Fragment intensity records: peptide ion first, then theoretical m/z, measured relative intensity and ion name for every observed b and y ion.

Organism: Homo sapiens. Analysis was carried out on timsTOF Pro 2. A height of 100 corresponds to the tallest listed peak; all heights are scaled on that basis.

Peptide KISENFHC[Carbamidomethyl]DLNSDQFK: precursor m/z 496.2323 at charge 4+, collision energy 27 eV
1131.489(20) = b9
966.453(23) = y8
856.431(35) = b7
827.352(26) = y13^2+
738.342(78) = y6
719.372(43) = b6
679.812(36) = b11^2+
632.275(20) = y10^2+
624.299(100) = y5
622.790(39) = b10^2+
572.304(25) = b5
566.248(88) = b9^2+
537.267(43) = y4
508.735(40) = b8^2+
428.719(45) = b7^2+
422.240(27) = y3
294.181(41) = y2
269.137(39) = y4^2+
242.186(24) = b2

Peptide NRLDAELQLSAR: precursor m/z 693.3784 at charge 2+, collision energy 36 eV
1140.601(54) = b10
1115.605(92) = y10
1053.569(100) = b9
1002.521(79) = y9
940.485(49) = b8
887.495(71) = y8
816.457(26) = y7
812.426(52) = b7
699.342(27) = b6
687.415(51) = y6
499.262(73) = b4
446.272(66) = y4
384.235(59) = b3
333.188(98) = y3

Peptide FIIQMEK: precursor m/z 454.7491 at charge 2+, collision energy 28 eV
761.423(40) = y6
648.339(100) = y5
535.254(46) = y4
407.196(38) = y3
276.155(30) = y2
261.160(49) = b2

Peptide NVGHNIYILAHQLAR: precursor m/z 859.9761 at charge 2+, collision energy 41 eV
1311.753(36) = y11
1197.710(28) = y10
1084.626(66) = y9
921.563(25) = y8
911.473(56) = b8
808.479(94) = y7
798.389(100) = b7
695.395(72) = y6
635.326(51) = b6
522.242(75) = b5
408.199(65) = b4
359.240(11) = y3

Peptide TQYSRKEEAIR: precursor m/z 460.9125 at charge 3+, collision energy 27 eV
764.405(23) = b6
745.420(17) = y6
640.341(30) = y10^2+
636.310(28) = b5
617.325(45) = y5
576.312(100) = y9^2+
494.780(37) = y8^2+
488.283(15) = y4
447.227(37) = b7^2+
359.240(25) = y3
230.114(26) = b2

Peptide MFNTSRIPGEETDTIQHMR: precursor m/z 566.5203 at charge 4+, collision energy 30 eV
1413.643(13) = y12
1262.583(17) = b11
1001.483(40) = y8
992.979(55) = y17^2+
935.957(42) = y16^2+
900.436(31) = y7
885.434(70) = y15^2+
785.409(100) = y6
737.340(6) = b6
684.361(76) = y5
682.319(77) = b12^2+
571.277(59) = y4
565.767(44) = y9^2+
494.207(56) = b4
443.218(38) = y3
306.159(52) = y2

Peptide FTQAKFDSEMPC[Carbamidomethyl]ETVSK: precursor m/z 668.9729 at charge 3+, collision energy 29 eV
1282.577(17) = b11
1185.525(34) = b10
1054.484(43) = b9
951.427(33) = y8
929.903(74) = b16^2+
929.422(39) = y16^2+
925.441(33) = b8
878.898(77) = y15^2+
838.409(23) = b7
820.387(100) = y7
814.868(48) = y14^2+
723.382(60) = b6
723.334(33) = y6
641.792(74) = b11^2+
641.768(48) = y11^2+
584.255(59) = y10^2+
563.304(19) = y5
527.746(43) = b9^2+
410.697(70) = y7^2+
249.123(54) = b2

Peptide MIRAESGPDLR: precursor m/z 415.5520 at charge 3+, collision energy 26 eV
844.416(43) = y8
773.379(23) = y7
745.366(62) = b7
688.345(16) = b6
644.336(47) = y6
601.313(51) = b5
557.304(34) = y5
500.762(51) = y9^2+
500.283(59) = y4
472.270(44) = b4
403.230(34) = y3
401.233(53) = b3
288.203(100) = y2
201.120(27) = b3^2+

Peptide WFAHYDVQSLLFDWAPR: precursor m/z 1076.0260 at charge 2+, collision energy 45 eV
1609.801(54) = y13
1232.642(72) = y10
1134.500(17) = b9
1104.584(30) = y9
1047.468(45) = b8
919.410(23) = b7
904.468(13) = y7
820.341(39) = b6
791.383(40) = y6
705.314(47) = b5
644.315(32) = y5
542.251(100) = b4
529.288(79) = y4
343.209(43) = y3

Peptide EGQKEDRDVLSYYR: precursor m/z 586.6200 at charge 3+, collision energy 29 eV
1057.491(26) = b9
915.457(24) = y7
814.905(31) = y13^2+
800.430(100) = y6
786.394(31) = y12^2+
722.365(81) = y11^2+
701.362(71) = y5
687.294(15) = b6
658.318(91) = y10^2+
593.796(59) = y9^2+
588.278(25) = y4
572.267(8) = b5
536.283(41) = y8^2+
529.249(67) = b9^2+
501.246(26) = y3
479.715(67) = b8^2+
443.225(34) = b4
315.130(39) = b3

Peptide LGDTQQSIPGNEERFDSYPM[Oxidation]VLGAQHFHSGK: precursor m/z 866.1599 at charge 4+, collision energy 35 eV
1310.106(74) = y23^2+
1261.579(35) = y22^2+
1141.505(100) = b20^2+
1111.526(56) = y19^2+
1081.554(48) = y10
968.470(55) = y9
940.473(74) = b9
911.448(30) = y8
843.421(72) = b8
840.411(63) = y7
763.366(90) = b14^2+
730.337(50) = b7
712.859(53) = y13^2+
712.353(78) = y6
643.305(88) = b6
590.815(96) = y11^2+
575.294(52) = y5
541.281(95) = y10^2+
515.246(47) = b5
484.738(95) = y9^2+
428.225(85) = y4
387.187(57) = b4
291.166(98) = y3
286.140(60) = b3

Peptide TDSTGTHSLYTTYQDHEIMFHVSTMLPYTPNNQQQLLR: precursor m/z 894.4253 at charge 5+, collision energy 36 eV
1679.755(2) = b29^2+
1499.173(10) = b26^2+
1442.631(4) = b25^2+
1428.628(1) = b13
1377.111(2) = b24^2+
1265.564(4) = b12
1233.537(8) = b21^2+
1211.649(2) = y10
1165.008(5) = b20^2+
1164.517(4) = b11
1110.601(28) = y9
1091.473(13) = b19^2+
1063.469(2) = b10
1025.953(6) = b18^2+
1013.549(10) = y8
969.411(7) = b17^2+
904.890(6) = b16^2+
900.406(8) = b9
899.506(15) = y7
836.360(15) = b15^2+
787.322(6) = b8
785.463(22) = y6
736.386(9) = y12^2+
700.290(5) = b7
687.860(1) = y11^2+
657.404(22) = y5
606.328(12) = y10^2+
563.231(9) = b6
555.804(100) = y9^2+
529.346(22) = y4
450.257(10) = y7^2+
405.162(4) = b4
401.287(6) = y3
393.235(13) = y6^2+
329.206(13) = y5^2+
304.114(5) = b3
288.203(8) = y2

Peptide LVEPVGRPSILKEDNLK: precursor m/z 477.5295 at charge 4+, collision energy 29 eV
1156.657(21) = y10
1059.604(8) = y9
1048.615(24) = b10
972.572(22) = y8
859.488(50) = y7
848.499(34) = b8
847.975(19) = y15^2+
783.454(72) = y14^2+
746.404(100) = y6
734.928(24) = y13^2+
685.394(29) = y12^2+
656.883(23) = y11^2+
618.309(86) = y5
595.345(24) = b6
578.832(36) = y10^2+
489.267(65) = y4
486.790(34) = y8^2+
374.240(80) = y3
260.197(30) = y2

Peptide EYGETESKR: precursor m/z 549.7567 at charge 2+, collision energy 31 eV
806.400(56) = y7
749.379(33) = y6
620.336(66) = y5
519.289(63) = y4
390.246(100) = y3